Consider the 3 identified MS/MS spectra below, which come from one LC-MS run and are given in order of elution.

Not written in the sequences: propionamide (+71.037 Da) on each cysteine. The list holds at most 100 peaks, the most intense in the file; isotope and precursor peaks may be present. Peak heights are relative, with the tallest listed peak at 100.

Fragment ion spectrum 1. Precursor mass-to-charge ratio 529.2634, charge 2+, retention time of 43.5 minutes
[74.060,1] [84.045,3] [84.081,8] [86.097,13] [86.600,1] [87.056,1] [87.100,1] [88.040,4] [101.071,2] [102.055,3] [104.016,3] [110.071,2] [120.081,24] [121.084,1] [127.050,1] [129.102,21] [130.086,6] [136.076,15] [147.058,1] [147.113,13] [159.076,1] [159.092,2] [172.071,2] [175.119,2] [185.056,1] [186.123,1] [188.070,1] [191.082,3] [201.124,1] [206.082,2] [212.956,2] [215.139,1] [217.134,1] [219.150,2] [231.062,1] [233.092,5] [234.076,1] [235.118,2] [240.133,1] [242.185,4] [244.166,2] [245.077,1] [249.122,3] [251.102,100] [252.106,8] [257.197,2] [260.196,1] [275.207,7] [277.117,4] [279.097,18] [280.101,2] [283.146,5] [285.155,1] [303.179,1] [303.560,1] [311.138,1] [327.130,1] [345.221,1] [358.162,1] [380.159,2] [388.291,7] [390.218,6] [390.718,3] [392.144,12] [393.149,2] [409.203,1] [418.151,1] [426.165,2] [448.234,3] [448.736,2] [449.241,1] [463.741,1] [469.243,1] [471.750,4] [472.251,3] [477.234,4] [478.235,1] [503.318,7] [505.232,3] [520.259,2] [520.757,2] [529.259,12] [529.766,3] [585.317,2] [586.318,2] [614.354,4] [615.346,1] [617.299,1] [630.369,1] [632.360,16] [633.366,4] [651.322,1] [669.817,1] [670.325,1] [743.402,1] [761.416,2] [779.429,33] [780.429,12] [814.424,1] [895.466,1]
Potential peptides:
#1 DYFEDLKK - 0.99
Assigned peaks: imm E-H2O = 84.045, imm K-NH3 = 84.081, imm L/I = 86.097, imm L/I isotope = 87.100, a1 = 88.040, imm E = 102.055, imm F = 120.081, imm F isotope = 121.084, y1-H2O = 129.102, y1-NH3 = 130.086, imm Y = 136.076, y1 = 147.113, internal LK = 242.185, internal ED = 245.077, internal FE-CO = 249.122, a2 = 251.102, a2 isotope = 252.106, y2-H2O = 257.197, y2 = 275.207, internal FE = 277.117, b2 = 279.097, b2 isotope = 280.101, internal YF-CO = 283.146, internal YF = 311.138, internal EDL = 358.162, y3 = 388.291, y6(2+) = 390.218, y6(2+) isotope = 390.718, internal FED = 392.144, internal FED isotope = 393.149, b3 = 426.165, y7(2+) = 471.750, y7(2+) isotope = 472.251, y4 = 503.318, internal FEDL = 505.232, precursor-H2O(2+) = 520.259, precursor-H2O(2+) isotope = 520.757, precursor(2+) = 529.259, y5-H2O = 614.354, y5 = 632.360, y5 isotope = 633.366, y6-H2O = 761.416, y6 = 779.429, y6 isotope = 780.429

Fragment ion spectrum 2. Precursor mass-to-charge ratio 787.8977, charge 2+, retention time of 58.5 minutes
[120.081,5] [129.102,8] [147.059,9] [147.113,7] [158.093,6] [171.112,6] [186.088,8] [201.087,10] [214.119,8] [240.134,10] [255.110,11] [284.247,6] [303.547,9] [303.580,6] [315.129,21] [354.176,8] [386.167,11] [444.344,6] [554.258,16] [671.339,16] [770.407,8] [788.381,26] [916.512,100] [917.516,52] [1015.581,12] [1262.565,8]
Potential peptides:
#1 AENACVPPFTVEVK - 0.90
Assigned peaks: imm F = 120.081, y1-H2O = 129.102, y1 = 147.113, internal NA-CO = 158.093, internal NA = 186.088, b2 = 201.087, b3 = 315.129, b4 = 386.167, internal PPFTVE = 671.339, y8 = 916.512, y8 isotope = 917.516, y9 = 1015.581

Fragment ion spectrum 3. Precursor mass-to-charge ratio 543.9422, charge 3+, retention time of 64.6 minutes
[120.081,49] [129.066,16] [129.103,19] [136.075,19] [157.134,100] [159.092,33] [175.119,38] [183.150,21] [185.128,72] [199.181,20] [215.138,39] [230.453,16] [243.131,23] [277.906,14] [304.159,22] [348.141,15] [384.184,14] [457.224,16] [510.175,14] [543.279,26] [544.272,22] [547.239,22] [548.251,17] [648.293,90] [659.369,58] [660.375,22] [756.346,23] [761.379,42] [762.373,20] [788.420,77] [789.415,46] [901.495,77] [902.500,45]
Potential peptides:
#1 AGAEQLDALLTNEER - 0.99
Assigned peaks: b2 = 129.066, y1 = 175.119, y2 = 304.159, y4 = 547.239, y5 = 648.293, b8 = 756.346, y6 = 761.379

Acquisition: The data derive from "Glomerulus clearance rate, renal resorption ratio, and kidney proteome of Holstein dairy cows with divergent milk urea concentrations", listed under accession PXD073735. The sample was taken from Bos taurus. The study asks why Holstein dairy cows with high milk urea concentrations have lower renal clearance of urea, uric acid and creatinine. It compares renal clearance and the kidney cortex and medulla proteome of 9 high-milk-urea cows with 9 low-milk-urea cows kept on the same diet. Recorded for this sample: strain: German Holstein; material: kidney cortex and medulla; medium: total mixed ration, 15% crude protein. Digestion of the proteins employed trypsin. Mass spectrometer used: Q Exactive HF.